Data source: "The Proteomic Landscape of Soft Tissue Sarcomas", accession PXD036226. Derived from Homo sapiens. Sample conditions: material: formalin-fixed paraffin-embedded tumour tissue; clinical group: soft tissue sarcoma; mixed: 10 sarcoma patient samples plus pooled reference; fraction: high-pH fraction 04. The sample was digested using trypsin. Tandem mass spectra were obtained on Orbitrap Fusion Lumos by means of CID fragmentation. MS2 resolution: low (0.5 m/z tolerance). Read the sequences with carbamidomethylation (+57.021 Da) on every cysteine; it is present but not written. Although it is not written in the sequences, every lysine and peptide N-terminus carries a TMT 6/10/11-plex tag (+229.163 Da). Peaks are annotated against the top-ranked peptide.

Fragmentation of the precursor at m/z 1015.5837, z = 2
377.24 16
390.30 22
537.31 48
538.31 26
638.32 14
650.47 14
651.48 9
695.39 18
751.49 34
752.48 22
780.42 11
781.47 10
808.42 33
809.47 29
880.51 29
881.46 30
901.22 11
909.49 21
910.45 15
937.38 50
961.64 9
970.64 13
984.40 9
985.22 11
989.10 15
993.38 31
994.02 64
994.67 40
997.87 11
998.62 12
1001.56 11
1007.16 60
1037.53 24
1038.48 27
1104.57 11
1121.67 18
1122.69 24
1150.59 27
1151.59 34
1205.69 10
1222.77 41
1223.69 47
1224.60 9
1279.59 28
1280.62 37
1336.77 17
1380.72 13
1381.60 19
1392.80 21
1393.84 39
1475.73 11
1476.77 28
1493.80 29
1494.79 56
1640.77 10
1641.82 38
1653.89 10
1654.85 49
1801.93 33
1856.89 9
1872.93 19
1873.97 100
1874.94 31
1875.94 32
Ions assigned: no assignments
Possible peptides: no confident match
Neutral mass: 2029.153 Da